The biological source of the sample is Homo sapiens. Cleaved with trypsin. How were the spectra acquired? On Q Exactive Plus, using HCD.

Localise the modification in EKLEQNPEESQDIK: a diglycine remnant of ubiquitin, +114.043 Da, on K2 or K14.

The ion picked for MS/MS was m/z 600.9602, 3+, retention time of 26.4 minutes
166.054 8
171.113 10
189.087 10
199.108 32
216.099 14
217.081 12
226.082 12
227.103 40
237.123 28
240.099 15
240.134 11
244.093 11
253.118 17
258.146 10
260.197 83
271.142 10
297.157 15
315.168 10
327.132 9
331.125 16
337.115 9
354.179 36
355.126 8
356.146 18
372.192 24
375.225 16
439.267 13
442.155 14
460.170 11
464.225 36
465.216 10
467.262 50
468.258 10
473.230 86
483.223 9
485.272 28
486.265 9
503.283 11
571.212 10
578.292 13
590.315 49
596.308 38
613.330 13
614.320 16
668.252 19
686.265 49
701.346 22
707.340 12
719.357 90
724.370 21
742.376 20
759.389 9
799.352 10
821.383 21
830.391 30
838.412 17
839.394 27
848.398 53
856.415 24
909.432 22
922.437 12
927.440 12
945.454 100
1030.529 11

The signal assigned to y8++ at 473.230, y6 at 719.357 and y8 at 945.454 is compatible with K2 and not with K14. Modified at K2: EK[+114.0429]LEQNPEESQDIK.

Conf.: 99%
Peak labels:
260.197: y2
375.225: y3
503.283: y4
590.315: y5
719.357: y6
848.398: y7
945.454: y8
473.230: y8++
372.192: b2
485.272: b3
614.320: b4
742.376: b5
856.415: b6
701.346: y6-H2O
830.391: y7-H2O
927.440: y8-H2O
464.225: y8-H2O++
354.179: b2-H2O
467.262: b3-H2O
596.308: b4-H2O
724.370: b5-H2O
838.412: b6-H2O
839.394: b6-NH3
189.087: ES-CO internal
199.108: PE-CO internal
216.099: SQ internal
217.081: ES internal
227.103: PE internal
244.093: QD internal
331.125: SQD internal
356.146: PEE internal
460.170: ESQD internal
613.330: K[+114.0429]LEQ internal
686.265: PEESQD internal